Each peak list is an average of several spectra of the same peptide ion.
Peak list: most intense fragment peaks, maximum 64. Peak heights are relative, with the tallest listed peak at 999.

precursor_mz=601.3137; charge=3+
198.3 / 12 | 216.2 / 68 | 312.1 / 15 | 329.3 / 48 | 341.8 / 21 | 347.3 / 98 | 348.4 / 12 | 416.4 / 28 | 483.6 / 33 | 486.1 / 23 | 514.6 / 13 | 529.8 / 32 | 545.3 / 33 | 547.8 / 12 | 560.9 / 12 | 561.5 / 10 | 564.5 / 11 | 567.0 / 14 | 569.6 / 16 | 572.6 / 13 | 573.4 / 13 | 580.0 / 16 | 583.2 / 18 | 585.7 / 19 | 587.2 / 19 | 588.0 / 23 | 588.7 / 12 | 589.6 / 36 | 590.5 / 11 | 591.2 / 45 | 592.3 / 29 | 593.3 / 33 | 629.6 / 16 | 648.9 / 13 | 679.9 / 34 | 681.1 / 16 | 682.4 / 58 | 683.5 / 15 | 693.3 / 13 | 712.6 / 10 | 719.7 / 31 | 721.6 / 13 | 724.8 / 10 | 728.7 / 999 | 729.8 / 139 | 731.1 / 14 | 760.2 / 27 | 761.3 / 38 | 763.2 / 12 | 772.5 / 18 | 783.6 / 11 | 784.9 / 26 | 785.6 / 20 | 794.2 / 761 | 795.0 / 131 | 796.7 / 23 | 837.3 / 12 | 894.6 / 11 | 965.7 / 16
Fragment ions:
416.4 → y3
545.3 → y4
682.4 → y5
341.8 → y5 2+
483.6 → y8 2+
679.9 → y11 2+
728.7 → y12 2+
486.1 → y12 3+
794.2 → y13 2+
529.8 → y13 3+
216.2 → b2
347.3 → b3
784.9 → y13-H2O 2+
329.3 → b3-H2O
683.5 → y5 iso1
ID: SKMPYTEAVIHEIQR, probability 99%
Mods: none
Bond coverage: 7 of 14
Protein match: Cytochrome P450 2B3 (Cyp2b3, P13107)
Residues: 344-358
Organism: Rattus norvegicus

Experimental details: Taxon: Rattus norvegicus. Fragmentation type: CID. Low-resolution MS/MS; allow 0.5 m/z on fragment masses.